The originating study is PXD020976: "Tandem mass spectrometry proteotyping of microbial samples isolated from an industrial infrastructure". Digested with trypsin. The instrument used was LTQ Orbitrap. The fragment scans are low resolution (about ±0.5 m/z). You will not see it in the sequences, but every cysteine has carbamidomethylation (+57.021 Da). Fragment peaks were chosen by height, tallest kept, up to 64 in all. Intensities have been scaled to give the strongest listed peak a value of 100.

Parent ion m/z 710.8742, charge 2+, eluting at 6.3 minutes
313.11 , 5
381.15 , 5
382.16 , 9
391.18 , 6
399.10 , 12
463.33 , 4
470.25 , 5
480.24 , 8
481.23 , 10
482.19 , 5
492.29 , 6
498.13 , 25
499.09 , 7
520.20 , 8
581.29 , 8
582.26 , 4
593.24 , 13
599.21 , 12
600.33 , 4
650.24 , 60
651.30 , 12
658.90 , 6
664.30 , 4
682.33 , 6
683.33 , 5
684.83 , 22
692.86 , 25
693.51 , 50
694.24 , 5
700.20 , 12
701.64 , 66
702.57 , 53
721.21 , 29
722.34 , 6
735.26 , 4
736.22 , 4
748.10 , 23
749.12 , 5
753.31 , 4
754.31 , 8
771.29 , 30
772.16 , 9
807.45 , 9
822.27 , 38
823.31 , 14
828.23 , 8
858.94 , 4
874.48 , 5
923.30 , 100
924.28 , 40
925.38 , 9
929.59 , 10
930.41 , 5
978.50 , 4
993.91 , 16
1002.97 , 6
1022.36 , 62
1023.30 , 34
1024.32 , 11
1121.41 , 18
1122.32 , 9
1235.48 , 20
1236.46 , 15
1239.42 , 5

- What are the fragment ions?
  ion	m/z
y3 +SER	391.18
y5 +TT	593.24
y6 +G	650.24
y7 +A	721.21
y8 +T	822.27
y9 +T	923.30
y10 +V	1022.36
y11 +V	1121.41
y12 +N	1235.48
b4	399.10
b5 +V	498.13
b6 +T	599.21
b7 +T	700.20
b8 +A	771.29
b9 +G	828.23
b4-H2O	381.15
b4-NH3	382.16
b5-H2O	480.24
b5-NH3	481.23
b6-H2O	581.29
b8-H2O	753.31
b8-NH3	754.31
a5	470.25
precursor-H2O++	701.64
b5 M+1	499.09
b6 M+1	600.33
y6 M+1	651.30
y7 M+1	722.34
b8 M+1	772.16
y8 M+1	823.31
y9 M+1	924.28
y10 M+1	1023.30
y11 M+1	1122.32
y12 M+1	1236.46

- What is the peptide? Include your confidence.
  GKNVVTTAGTTSER (secure, 99%)

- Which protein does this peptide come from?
  Amino acid ABC transporter substrate-binding protein (C0Q88_04515, A0A2N4TW99, Ralstonia pickettii), residues 153 to 166; it is shared, with other genes numbering 2.